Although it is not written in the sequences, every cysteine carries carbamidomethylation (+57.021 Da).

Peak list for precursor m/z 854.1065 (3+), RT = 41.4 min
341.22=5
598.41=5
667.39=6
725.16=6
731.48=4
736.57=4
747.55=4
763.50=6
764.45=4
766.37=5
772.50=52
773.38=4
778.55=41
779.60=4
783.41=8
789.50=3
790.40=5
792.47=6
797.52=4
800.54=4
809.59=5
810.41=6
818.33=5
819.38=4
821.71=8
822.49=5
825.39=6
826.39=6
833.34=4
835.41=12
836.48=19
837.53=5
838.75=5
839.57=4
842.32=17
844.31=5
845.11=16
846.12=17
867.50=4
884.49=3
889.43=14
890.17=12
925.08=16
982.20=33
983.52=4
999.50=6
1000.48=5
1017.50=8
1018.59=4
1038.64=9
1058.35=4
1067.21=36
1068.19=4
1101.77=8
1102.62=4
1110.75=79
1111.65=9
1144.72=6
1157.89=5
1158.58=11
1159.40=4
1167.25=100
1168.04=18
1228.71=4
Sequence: NILSGLNASFPLHNNTGSSTVTTSK
How sure: 99%
Close rivals: nothing close
Calculated mass: 2559.2929 Da; Explained intensity: 65%; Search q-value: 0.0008; Stretches of unproven order: N1-I2, P11-L12, H13-T16, S18-K25
Peak annotations:
341.22=5 (b3)
598.41=5 (b6)
667.39=6 (y13++)
725.16=6 (unassigned)
731.48=4 (unassigned)
736.57=4 (unassigned)
747.55=4 (unassigned)
763.50=6 (unassigned)
764.45=4 (unassigned)
766.37=5 (b8-NH3)
772.50=52 (y15++)
773.38=4 (unassigned)
778.55=41 (y23+++)
779.60=4 (unassigned)
783.41=8 (b8)
789.50=3 (unassigned)
790.40=5 (unassigned)
792.47=6 (y8-H2O)
797.52=4 (unassigned)
800.54=4 (unassigned)
809.59=5 (unassigned)
810.41=6 (y8)
818.33=5 (unassigned)
819.38=4 (unassigned)
821.71=8 (unassigned)
822.49=5 (unassigned)
825.39=6 (unassigned)
826.39=6 (unassigned)
833.34=4 (unassigned)
835.41=12 (unassigned)
836.48=19 (unassigned)
837.53=5 (unassigned)
838.75=5 (unassigned)
839.57=4 (unassigned)
842.32=17 (unassigned)
844.31=5 (unassigned)
845.11=16 (unassigned)
846.12=17 (y16++)
867.50=4 (y9)
884.49=3 (unassigned)
889.43=14 (y17++)
890.17=12 (unassigned)
925.08=16 (y18++)
982.20=33 (y19++)
983.52=4 (unassigned)
999.50=6 (b10-H2O)
1000.48=5 (unassigned)
1017.50=8 (b10)
1018.59=4 (b10 13C)
1038.64=9 (y20++)
1058.35=4 (unassigned)
1067.21=36 (y21++)
1068.19=4 (unassigned)
1101.77=8 (y22-H2O++)
1102.62=4 (unassigned)
1110.75=79 (y22++)
1111.65=9 (unassigned)
1144.72=6 (unassigned)
1157.89=5 (unassigned)
1158.58=11 (y23-NH3++ or y23-H2O++)
1159.40=4 (unassigned)
1167.25=100 (y23++)
1168.04=18 (unassigned)
1228.71=4 (unassigned)

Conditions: Recorded for this sample: run type: standard; material: synthetic tryptic peptide pool. The mass spectrometer used was Orbitrap Fusion ETD, with CID as the fragmentation method. Low-resolution MS/MS; allow 0.5 m/z on fragment masses. The peptides are synthetic standards.